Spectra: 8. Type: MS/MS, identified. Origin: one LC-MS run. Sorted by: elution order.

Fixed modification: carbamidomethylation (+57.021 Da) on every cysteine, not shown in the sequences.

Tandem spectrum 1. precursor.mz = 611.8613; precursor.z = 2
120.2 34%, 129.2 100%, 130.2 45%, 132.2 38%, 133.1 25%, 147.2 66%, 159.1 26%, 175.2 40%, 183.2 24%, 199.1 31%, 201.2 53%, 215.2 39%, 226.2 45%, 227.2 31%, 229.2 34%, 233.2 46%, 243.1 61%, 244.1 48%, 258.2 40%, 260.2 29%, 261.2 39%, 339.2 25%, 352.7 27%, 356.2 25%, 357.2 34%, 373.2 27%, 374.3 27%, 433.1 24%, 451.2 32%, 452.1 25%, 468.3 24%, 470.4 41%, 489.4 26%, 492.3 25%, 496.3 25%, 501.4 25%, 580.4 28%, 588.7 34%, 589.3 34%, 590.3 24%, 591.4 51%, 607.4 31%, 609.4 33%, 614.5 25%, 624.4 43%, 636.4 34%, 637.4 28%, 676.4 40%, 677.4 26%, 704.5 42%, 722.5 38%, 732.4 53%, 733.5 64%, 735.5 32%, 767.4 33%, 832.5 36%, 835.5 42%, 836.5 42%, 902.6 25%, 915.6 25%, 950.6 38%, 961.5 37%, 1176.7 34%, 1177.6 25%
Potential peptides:
- SAAEHLILLQK [99%]
Error: -0.1 ppm
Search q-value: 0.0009
Protein match: HP domain-containing protein (A0A913X6B7)
Residues: 753-763
Taxon: Exaiptasia diaphana
Identified fragments:
120.2 34% <?>, 129.2 100% <y1-H2O>, 130.2 45% <?>, 132.2 38% <?>, 133.1 25% <?>, 147.2 66% <y1>, 159.1 26% <b2>, 175.2 40% <?>, 183.2 24% <?>, 199.1 31% <?>, 201.2 53% <?>, 215.2 39% <?>, 226.2 45% <?>, 227.2 31% <?>, 229.2 34% <?>, 233.2 46% <?>, 243.1 61% <?>, 244.1 48% <?>, 258.2 40% <?>, 260.2 29% <?>, 261.2 39% <?>, 339.2 25% <?>, 352.7 27% <?>, 356.2 25% <?>, 357.2 34% <?>, 373.2 27% <?>, 374.3 27% <?>, 433.1 24% <y7²⁺>, 451.2 32% <?>, 452.1 25% <?>, 468.3 24% <a5>, 470.4 41% <?>, 489.4 26% <?>, 492.3 25% <?>, 496.3 25% <b5>, 501.4 25% <y4>, 580.4 28% <?>, 588.7 34% <?>, 589.3 34% <?>, 590.3 24% <?>, 591.4 51% <?>, 607.4 31% <?>, 609.4 33% <b6>, 614.5 25% <y5>, 624.4 43% <?>, 636.4 34% <?>, 637.4 28% <?>, 676.4 40% <?>, 677.4 26% <?>, 704.5 42% <?>, 722.5 38% <b7>, 732.4 53% <?>, 733.5 64% <?>, 735.5 32% <?>, 767.4 33% <?>, 832.5 36% <?>, 835.5 42% <b8>, 836.5 42% <?>, 902.6 25% <?>, 915.6 25% <?>, 950.6 38% <?>, 961.5 37% <?>, 1176.7 34% <?>, 1177.6 25% <?>

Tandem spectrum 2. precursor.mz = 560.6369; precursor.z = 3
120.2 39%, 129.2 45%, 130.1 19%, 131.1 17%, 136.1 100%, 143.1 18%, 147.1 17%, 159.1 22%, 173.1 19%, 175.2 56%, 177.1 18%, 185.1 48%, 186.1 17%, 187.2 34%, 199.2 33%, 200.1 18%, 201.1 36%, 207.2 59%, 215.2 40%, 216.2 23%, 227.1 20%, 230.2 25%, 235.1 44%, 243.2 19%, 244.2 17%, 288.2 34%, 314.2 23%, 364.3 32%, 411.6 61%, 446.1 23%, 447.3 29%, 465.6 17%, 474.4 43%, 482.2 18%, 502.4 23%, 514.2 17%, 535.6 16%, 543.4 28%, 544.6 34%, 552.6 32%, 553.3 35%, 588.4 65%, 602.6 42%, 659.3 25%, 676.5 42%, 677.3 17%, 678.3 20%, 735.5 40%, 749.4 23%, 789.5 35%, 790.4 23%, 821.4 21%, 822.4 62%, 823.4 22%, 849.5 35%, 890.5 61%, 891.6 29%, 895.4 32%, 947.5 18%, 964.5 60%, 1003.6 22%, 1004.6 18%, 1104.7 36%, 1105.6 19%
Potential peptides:
- YAEIVTLTLNDGSKR [99%]
Error: -0.1 ppm
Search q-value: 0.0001
Protein match: Vacuolar proton pump subunit B (A0A913X813)
Residues: 74-88
Taxon: Exaiptasia diaphana
Identified fragments:
120.2 39% <?>, 129.2 45% <?>, 130.1 19% <?>, 131.1 17% <?>, 136.1 100% <immonium Y>, 143.1 18% <?>, 147.1 17% <?>, 159.1 22% <?>, 173.1 19% <?>, 175.2 56% <y1>, 177.1 18% <?>, 185.1 48% <?>, 186.1 17% <?>, 187.2 34% <?>, 199.2 33% <?>, 200.1 18% <?>, 201.1 36% <?>, 207.2 59% <a2>, 215.2 40% <?>, 216.2 23% <?>, 227.1 20% <?>, 230.2 25% <?>, 235.1 44% <b2>, 243.2 19% <?>, 244.2 17% <?>, 288.2 34% <?>, 314.2 23% <?>, 364.3 32% <b3>, 411.6 61% <?>, 446.1 23% <?>, 447.3 29% <y4>, 465.6 17% <?>, 474.4 43% <?>, 482.2 18% <?>, 502.4 23% <y9²⁺>, 514.2 17% <?>, 535.6 16% <?>, 543.4 28% <?>, 544.6 34% <?>, 552.6 32% <y10²⁺>, 553.3 35% <?>, 588.4 65% <?>, 602.6 42% <y11²⁺>, 659.3 25% <?>, 676.5 42% <y6>, 677.3 17% <?>, 678.3 20% <?>, 735.5 40% <?>, 749.4 23% <?>, 789.5 35% <y7>, 790.4 23% <?>, 821.4 21% <?>, 822.4 62% <?>, 823.4 22% <?>, 849.5 35% <?>, 890.5 61% <y8>, 891.6 29% <?>, 895.4 32% <?>, 947.5 18% <?>, 964.5 60% <?>, 1003.6 22% <y9>, 1004.6 18% <?>, 1104.7 36% <y10>, 1105.6 19% <y10 M+1>

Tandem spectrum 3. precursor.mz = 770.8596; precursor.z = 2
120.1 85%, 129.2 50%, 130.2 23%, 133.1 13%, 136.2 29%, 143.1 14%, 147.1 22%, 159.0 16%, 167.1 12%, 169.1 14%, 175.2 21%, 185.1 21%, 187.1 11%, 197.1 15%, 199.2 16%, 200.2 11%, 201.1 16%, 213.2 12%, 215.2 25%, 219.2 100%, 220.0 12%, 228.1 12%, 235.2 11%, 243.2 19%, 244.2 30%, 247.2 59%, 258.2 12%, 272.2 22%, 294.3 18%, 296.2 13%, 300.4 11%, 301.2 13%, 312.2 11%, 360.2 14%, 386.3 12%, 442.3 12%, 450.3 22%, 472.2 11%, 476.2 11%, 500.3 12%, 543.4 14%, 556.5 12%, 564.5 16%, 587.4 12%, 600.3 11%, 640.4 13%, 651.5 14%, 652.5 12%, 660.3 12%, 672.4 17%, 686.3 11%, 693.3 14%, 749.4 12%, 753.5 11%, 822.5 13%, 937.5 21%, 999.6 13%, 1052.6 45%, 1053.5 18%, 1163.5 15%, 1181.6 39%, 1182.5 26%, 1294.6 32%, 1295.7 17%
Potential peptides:
- FVIEDDEENGVFK [99%]
Error: -3.0 ppm
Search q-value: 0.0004
Protein match: non-specific serine/threonine protein kinase (A0A913YCT5)
Residues: 9175-9187
Taxon: Exaiptasia diaphana
Identified fragments:
120.1 85% <?>, 129.2 50% <y1-H2O>, 130.2 23% <?>, 133.1 13% <?>, 136.2 29% <?>, 143.1 14% <?>, 147.1 22% <y1>, 159.0 16% <?>, 167.1 12% <?>, 169.1 14% <?>, 175.2 21% <?>, 185.1 21% <?>, 187.1 11% <?>, 197.1 15% <?>, 199.2 16% <?>, 200.2 11% <?>, 201.1 16% <?>, 213.2 12% <?>, 215.2 25% <?>, 219.2 100% <a2>, 220.0 12% <?>, 228.1 12% <?>, 235.2 11% <?>, 243.2 19% <?>, 244.2 30% <?>, 247.2 59% <b2>, 258.2 12% <?>, 272.2 22% <?>, 294.3 18% <y2>, 296.2 13% <?>, 300.4 11% <?>, 301.2 13% <?>, 312.2 11% <?>, 360.2 14% <b3>, 386.3 12% <?>, 442.3 12% <?>, 450.3 22% <y4>, 472.2 11% <?>, 476.2 11% <?>, 500.3 12% <?>, 543.4 14% <?>, 556.5 12% <?>, 564.5 16% <y5>, 587.4 12% <?>, 600.3 11% <?>, 640.4 13% <?>, 651.5 14% <?>, 652.5 12% <?>, 660.3 12% <?>, 672.4 17% <?>, 686.3 11% <?>, 693.3 14% <y6>, 749.4 12% <?>, 753.5 11% <?>, 822.5 13% <y7>, 937.5 21% <y8>, 999.6 13% <?>, 1052.6 45% <y9>, 1053.5 18% <y9 M+1>, 1163.5 15% <y10-H2O>, 1181.6 39% <y10>, 1182.5 26% <y10 M+1>, 1294.6 32% <y11>, 1295.7 17% <y11 M+1>

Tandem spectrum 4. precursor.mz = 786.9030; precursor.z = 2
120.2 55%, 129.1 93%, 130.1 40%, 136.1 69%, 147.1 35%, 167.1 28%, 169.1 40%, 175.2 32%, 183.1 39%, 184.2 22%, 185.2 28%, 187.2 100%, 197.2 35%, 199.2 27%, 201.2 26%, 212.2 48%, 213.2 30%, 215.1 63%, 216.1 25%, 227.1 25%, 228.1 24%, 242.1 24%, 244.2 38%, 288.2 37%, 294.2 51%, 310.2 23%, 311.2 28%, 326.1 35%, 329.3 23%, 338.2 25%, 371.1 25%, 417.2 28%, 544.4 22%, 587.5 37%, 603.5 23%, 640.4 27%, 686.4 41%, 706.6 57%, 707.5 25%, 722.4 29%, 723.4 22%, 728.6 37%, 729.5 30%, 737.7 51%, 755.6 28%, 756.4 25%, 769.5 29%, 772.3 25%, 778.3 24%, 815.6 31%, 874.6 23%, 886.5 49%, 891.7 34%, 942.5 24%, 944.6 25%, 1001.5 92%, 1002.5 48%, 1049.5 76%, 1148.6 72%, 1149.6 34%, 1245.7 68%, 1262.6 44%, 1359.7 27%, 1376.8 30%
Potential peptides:
- VPNNFGEEVGIELR [99%]
Error: -1.9 ppm
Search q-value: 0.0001
Protein match: Regulator of nonsense transcripts 1-like (A0A913XIM2)
Residues: 375-388
Taxon: Exaiptasia diaphana
Identified fragments:
120.2 55% <immonium F>, 129.1 93% <?>, 130.1 40% <?>, 136.1 69% <?>, 147.1 35% <?>, 167.1 28% <?>, 169.1 40% <a2>, 175.2 32% <y1>, 183.1 39% <?>, 184.2 22% <?>, 185.2 28% <?>, 187.2 100% <?>, 197.2 35% <b2>, 199.2 27% <?>, 201.2 26% <?>, 212.2 48% <?>, 213.2 30% <?>, 215.1 63% <?>, 216.1 25% <?>, 227.1 25% <?>, 228.1 24% <?>, 242.1 24% <?>, 244.2 38% <?>, 288.2 37% <y2>, 294.2 51% <b3-NH3>, 310.2 23% <?>, 311.2 28% <b3>, 326.1 35% <?>, 329.3 23% <?>, 338.2 25% <?>, 371.1 25% <?>, 417.2 28% <y3>, 544.4 22% <a5>, 587.5 37% <y5>, 603.5 23% <?>, 640.4 27% <?>, 686.4 41% <y6>, 706.6 57% <?>, 707.5 25% <?>, 722.4 29% <?>, 723.4 22% <?>, 728.6 37% <?>, 729.5 30% <?>, 737.7 51% <y13²⁺>, 755.6 28% <?>, 756.4 25% <?>, 769.5 29% <?>, 772.3 25% <?>, 778.3 24% <?>, 815.6 31% <y7>, 874.6 23% <?>, 886.5 49% <?>, 891.7 34% <?>, 942.5 24% <?>, 944.6 25% <y8>, 1001.5 92% <y9>, 1002.5 48% <y9 M+1>, 1049.5 76% <?>, 1148.6 72% <y10>, 1149.6 34% <y10 M+1>, 1245.7 68% <?>, 1262.6 44% <y11>, 1359.7 27% <y12-NH3>, 1376.8 30% <y12>

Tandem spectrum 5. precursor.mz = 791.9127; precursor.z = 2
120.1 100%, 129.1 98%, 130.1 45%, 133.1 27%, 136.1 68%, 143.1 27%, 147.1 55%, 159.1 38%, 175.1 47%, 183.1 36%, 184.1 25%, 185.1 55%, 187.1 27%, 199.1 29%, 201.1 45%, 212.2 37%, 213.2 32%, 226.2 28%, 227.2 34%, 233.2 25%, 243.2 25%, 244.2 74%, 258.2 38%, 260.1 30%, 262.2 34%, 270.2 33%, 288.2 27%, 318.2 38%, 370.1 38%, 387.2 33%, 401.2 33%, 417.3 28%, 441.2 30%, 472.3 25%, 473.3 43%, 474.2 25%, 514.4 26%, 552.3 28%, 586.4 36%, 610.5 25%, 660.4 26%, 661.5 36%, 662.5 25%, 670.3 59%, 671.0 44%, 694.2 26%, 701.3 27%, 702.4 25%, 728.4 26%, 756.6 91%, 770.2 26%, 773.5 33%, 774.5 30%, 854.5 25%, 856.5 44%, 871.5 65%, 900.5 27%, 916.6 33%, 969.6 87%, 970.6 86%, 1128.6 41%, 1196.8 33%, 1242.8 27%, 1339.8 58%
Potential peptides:
- DQPNGTVDGLLNALR [99%]
Error: -0.1 ppm
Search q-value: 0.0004
Protein match: CYRIA/CYRIB Rac1 binding domain-containing protein (A0A913XTP9)
Residues: 290-304
Taxon: Exaiptasia diaphana
Identified fragments:
120.1 100% <?>, 129.1 98% <?>, 130.1 45% <?>, 133.1 27% <?>, 136.1 68% <?>, 143.1 27% <?>, 147.1 55% <?>, 159.1 38% <?>, 175.1 47% <y1>, 183.1 36% <?>, 184.1 25% <?>, 185.1 55% <?>, 187.1 27% <?>, 199.1 29% <?>, 201.1 45% <?>, 212.2 37% <?>, 213.2 32% <?>, 226.2 28% <b2-H2O>, 227.2 34% <?>, 233.2 25% <?>, 243.2 25% <?>, 244.2 74% <b2>, 258.2 38% <?>, 260.1 30% <?>, 262.2 34% <?>, 270.2 33% <y2-H2O>, 288.2 27% <y2>, 318.2 38% <?>, 370.1 38% <?>, 387.2 33% <?>, 401.2 33% <?>, 417.3 28% <?>, 441.2 30% <?>, 472.3 25% <?>, 473.3 43% <y4>, 474.2 25% <?>, 514.4 26% <?>, 552.3 28% <?>, 586.4 36% <y5>, 610.5 25% <?>, 660.4 26% <?>, 661.5 36% <?>, 662.5 25% <?>, 670.3 59% <y13²⁺>, 671.0 44% <?>, 694.2 26% <?>, 701.3 27% <?>, 702.4 25% <?>, 728.4 26% <?>, 756.6 91% <y7>, 770.2 26% <?>, 773.5 33% <?>, 774.5 30% <?>, 854.5 25% <y8-NH3>, 856.5 44% <?>, 871.5 65% <y8>, 900.5 27% <?>, 916.6 33% <?>, 969.6 87% <?>, 970.6 86% <y9>, 1128.6 41% <y11>, 1196.8 33% <?>, 1242.8 27% <y12>, 1339.8 58% <y13>

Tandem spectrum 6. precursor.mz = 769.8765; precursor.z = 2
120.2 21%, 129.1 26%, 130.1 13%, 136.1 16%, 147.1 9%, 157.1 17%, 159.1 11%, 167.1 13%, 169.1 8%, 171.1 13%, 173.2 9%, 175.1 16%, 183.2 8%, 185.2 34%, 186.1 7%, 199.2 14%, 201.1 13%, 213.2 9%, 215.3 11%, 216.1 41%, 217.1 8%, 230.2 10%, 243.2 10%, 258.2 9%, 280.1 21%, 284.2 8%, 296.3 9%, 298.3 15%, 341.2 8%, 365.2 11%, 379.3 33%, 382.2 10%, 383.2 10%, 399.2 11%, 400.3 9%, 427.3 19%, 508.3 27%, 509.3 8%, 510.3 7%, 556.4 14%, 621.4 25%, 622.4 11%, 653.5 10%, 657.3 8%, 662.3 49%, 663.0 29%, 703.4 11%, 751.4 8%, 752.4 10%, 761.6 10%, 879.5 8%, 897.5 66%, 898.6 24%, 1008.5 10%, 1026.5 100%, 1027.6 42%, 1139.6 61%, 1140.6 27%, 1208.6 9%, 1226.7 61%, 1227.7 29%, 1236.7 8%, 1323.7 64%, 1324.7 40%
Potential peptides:
- TNPSLEEFIEGFR [99%]
Error: -1.8 ppm
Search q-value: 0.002
Protein match: EF-hand domain-containing protein (A0A913YBM6)
Residues: 103-115
Taxon: Exaiptasia diaphana
Identified fragments:
120.2 21% <immonium F>, 129.1 26% <?>, 130.1 13% <?>, 136.1 16% <?>, 147.1 9% <?>, 157.1 17% <y1-H2O>, 159.1 11% <?>, 167.1 13% <?>, 169.1 8% <?>, 171.1 13% <?>, 173.2 9% <?>, 175.1 16% <y1>, 183.2 8% <?>, 185.2 34% <?>, 186.1 7% <?>, 199.2 14% <b2-NH3>, 201.1 13% <?>, 213.2 9% <?>, 215.3 11% <?>, 216.1 41% <b2>, 217.1 8% <?>, 230.2 10% <?>, 243.2 10% <?>, 258.2 9% <?>, 280.1 21% <?>, 284.2 8% <?>, 296.3 9% <b3-NH3>, 298.3 15% <?>, 341.2 8% <?>, 365.2 11% <?>, 379.3 33% <y3>, 382.2 10% <b4-H2O>, 383.2 10% <?>, 399.2 11% <?>, 400.3 9% <?>, 427.3 19% <?>, 508.3 27% <y4>, 509.3 8% <y4 M+1>, 510.3 7% <?>, 556.4 14% <?>, 621.4 25% <y5>, 622.4 11% <y5 M+1>, 653.5 10% <?>, 657.3 8% <?>, 662.3 49% <y11²⁺>, 663.0 29% <?>, 703.4 11% <?>, 751.4 8% <y6-NH3>, 752.4 10% <?>, 761.6 10% <?>, 879.5 8% <y7-H2O>, 897.5 66% <y7>, 898.6 24% <y7 M+1>, 1008.5 10% <y8-H2O>, 1026.5 100% <y8>, 1027.6 42% <y8 M+1>, 1139.6 61% <y9>, 1140.6 27% <y9 M+1>, 1208.6 9% <y10-H2O>, 1226.7 61% <y10>, 1227.7 29% <y10 M+1>, 1236.7 8% <?>, 1323.7 64% <y11>, 1324.7 40% <y11 M+1>

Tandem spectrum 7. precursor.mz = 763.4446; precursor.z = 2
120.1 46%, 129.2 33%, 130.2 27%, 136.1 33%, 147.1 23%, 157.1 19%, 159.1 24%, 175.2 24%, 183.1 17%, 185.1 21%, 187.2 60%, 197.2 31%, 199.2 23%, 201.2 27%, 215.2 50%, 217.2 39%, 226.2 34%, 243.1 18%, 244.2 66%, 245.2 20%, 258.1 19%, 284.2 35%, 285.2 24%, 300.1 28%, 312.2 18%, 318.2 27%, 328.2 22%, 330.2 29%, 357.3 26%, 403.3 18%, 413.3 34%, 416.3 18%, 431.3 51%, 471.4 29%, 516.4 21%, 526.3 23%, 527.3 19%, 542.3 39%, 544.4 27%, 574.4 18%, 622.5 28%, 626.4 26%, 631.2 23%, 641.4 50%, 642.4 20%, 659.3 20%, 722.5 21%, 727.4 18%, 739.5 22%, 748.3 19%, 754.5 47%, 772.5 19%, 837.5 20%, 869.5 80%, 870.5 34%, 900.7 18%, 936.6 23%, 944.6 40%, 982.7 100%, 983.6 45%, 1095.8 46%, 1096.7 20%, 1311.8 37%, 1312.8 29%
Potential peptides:
- ITSEILDIVANLPK [99%]
Error: -1.1 ppm
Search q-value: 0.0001
Protein match: Band 7 domain-containing protein (A0A913XN71)
Residues: 395-408
Taxon: Exaiptasia diaphana
Identified fragments:
120.1 46% <?>, 129.2 33% <y1-H2O>, 130.2 27% <?>, 136.1 33% <?>, 147.1 23% <y1>, 157.1 19% <?>, 159.1 24% <?>, 175.2 24% <?>, 183.1 17% <?>, 185.1 21% <?>, 187.2 60% <a2>, 197.2 31% <b2-H2O>, 199.2 23% <?>, 201.2 27% <?>, 215.2 50% <b2>, 217.2 39% <?>, 226.2 34% <y2-H2O>, 243.1 18% <?>, 244.2 66% <y2>, 245.2 20% <?>, 258.1 19% <?>, 284.2 35% <b3-H2O>, 285.2 24% <?>, 300.1 28% <?>, 312.2 18% <?>, 318.2 27% <?>, 328.2 22% <?>, 330.2 29% <?>, 357.3 26% <y3>, 403.3 18% <a4>, 413.3 34% <b4-H2O>, 416.3 18% <?>, 431.3 51% <b4>, 471.4 29% <y4>, 516.4 21% <a5>, 526.3 23% <b5-H2O>, 527.3 19% <?>, 542.3 39% <y5>, 544.4 27% <b5>, 574.4 18% <?>, 622.5 28% <?>, 626.4 26% <?>, 631.2 23% <?>, 641.4 50% <y6>, 642.4 20% <y6 M+1>, 659.3 20% <?>, 722.5 21% <?>, 727.4 18% <?>, 739.5 22% <?>, 748.3 19% <?>, 754.5 47% <?>, 772.5 19% <b7>, 837.5 20% <?>, 869.5 80% <y8>, 870.5 34% <y8 M+1>, 900.7 18% <?>, 936.6 23% <?>, 944.6 40% <?>, 982.7 100% <y9>, 983.6 45% <y9 M+1>, 1095.8 46% <y10>, 1096.7 20% <y10 M+1>, 1311.8 37% <y12>, 1312.8 29% <y12 M+1>

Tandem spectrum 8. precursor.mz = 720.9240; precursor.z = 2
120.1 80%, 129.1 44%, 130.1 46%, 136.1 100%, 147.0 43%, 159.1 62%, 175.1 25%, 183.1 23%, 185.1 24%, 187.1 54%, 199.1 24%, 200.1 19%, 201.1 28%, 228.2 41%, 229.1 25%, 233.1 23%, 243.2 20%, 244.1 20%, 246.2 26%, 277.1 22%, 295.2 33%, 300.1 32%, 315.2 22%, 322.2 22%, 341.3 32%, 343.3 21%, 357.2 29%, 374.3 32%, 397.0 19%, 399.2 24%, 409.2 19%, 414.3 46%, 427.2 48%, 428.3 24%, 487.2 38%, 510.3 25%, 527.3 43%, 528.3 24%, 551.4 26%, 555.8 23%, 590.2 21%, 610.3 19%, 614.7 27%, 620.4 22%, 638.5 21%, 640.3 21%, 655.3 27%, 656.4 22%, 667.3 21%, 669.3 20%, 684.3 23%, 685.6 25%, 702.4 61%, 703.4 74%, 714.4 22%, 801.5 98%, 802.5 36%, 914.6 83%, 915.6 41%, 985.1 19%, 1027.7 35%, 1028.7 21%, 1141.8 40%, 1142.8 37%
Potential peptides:
- DAINLISNLLQVK [99%]
Error: -0.9 ppm
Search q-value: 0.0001
Protein match: protein kinase C (A0A913XFL8)
Residues: 754-766
Taxon: Exaiptasia diaphana
Identified fragments:
120.1 80% <?>, 129.1 44% <y1-H2O>, 130.1 46% <?>, 136.1 100% <?>, 147.0 43% <y1>, 159.1 62% <a2>, 175.1 25% <?>, 183.1 23% <?>, 185.1 24% <?>, 187.1 54% <b2>, 199.1 24% <?>, 200.1 19% <?>, 201.1 28% <?>, 228.2 41% <y2-H2O>, 229.1 25% <?>, 233.1 23% <?>, 243.2 20% <?>, 244.1 20% <?>, 246.2 26% <y2>, 277.1 22% <?>, 295.2 33% <?>, 300.1 32% <b3>, 315.2 22% <?>, 322.2 22% <?>, 341.3 32% <?>, 343.3 21% <?>, 357.2 29% <y3-NH3>, 374.3 32% <y3>, 397.0 19% <?>, 399.2 24% <?>, 409.2 19% <?>, 414.3 46% <b4>, 427.2 48% <?>, 428.3 24% <?>, 487.2 38% <y4>, 510.3 25% <b5-NH3>, 527.3 43% <b5>, 528.3 24% <?>, 551.4 26% <?>, 555.8 23% <?>, 590.2 21% <?>, 610.3 19% <?>, 614.7 27% <?>, 620.4 22% <?>, 638.5 21% <?>, 640.3 21% <b6>, 655.3 27% <?>, 656.4 22% <?>, 667.3 21% <?>, 669.3 20% <?>, 684.3 23% <?>, 685.6 25% <?>, 702.4 61% <?>, 703.4 74% <?>, 714.4 22% <y6>, 801.5 98% <y7>, 802.5 36% <y7 M+1>, 914.6 83% <y8>, 915.6 41% <y8 M+1>, 985.1 19% <?>, 1027.7 35% <y9>, 1028.7 21% <y9 M+1>, 1141.8 40% <y10>, 1142.8 37% <?>

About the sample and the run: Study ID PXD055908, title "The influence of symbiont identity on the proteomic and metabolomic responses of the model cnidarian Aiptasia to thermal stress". Sampled organism(s): Exaiptasia diaphana. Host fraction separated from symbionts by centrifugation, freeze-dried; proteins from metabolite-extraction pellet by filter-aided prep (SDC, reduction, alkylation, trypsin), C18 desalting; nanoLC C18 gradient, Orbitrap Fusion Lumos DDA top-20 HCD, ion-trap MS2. Conditions of this sample: material: host tissue fraction (symbionts removed). Protease: trypsin. Precursors were fragmented using HCD; instrument: Orbitrap Fusion Lumos. The fragment scans are low resolution (about ±0.5 m/z).